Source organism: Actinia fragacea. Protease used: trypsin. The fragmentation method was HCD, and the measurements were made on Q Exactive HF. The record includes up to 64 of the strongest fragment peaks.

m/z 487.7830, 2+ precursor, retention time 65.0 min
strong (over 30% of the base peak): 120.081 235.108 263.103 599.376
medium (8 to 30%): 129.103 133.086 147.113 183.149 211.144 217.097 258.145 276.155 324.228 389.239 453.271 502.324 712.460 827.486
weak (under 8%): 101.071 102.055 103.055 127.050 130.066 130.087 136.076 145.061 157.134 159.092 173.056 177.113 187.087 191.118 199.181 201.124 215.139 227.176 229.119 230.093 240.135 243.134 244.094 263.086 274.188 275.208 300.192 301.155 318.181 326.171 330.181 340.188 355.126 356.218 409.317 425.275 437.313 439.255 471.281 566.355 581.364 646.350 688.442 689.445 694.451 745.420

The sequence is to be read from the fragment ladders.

Since the precursor at m/z 487.7830 has charge 2+, its neutral mass is 973.551 Da.

y ladder, starting at 19.018 for water plus a proton, read from the C-terminus:
y1 147.113: +128.095 = K
y2 276.155: +129.042 = E
y3 389.239: +113.084 = L/I
y4 502.324: +113.085 = L/I
y5 599.376: +97.052 = P
y6 712.460: +113.084 = L/I
y7 827.486: +115.026 = D
Between the last y ion and the whole peptide (MH+): 147.07 = F

Assigned peptide FDIPLLEK, theoretical mass 973.548 Da. These steps cannot tell L from I.

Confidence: 0.99
Ions assigned:
120.081	imm(F)
599.376	y5
263.103	b2
235.108	a2
211.144	internal-IP
389.239	y3
324.228	internal-IPL
712.460	y6
453.271	internal-PLLE
183.149	internal-IP-CO
827.486	y7
276.155	y2
147.113	y1
129.103	y1-H2O
258.145	y2-H2O
502.324	y4
300.192	y5²⁺
243.134	internal-LE
201.124	internal-DI-CO
215.139	internal-LE-CO
130.087	y1-NH3
439.255	internal-DIPL
581.364	y5-H2O
326.171	internal-DIP
437.313	internal-IPLL
227.176	internal-LL
199.181	internal-LL-CO
356.218	internal-LLE
102.055	imm(E)
694.451	y6-H2O
229.119	internal-DI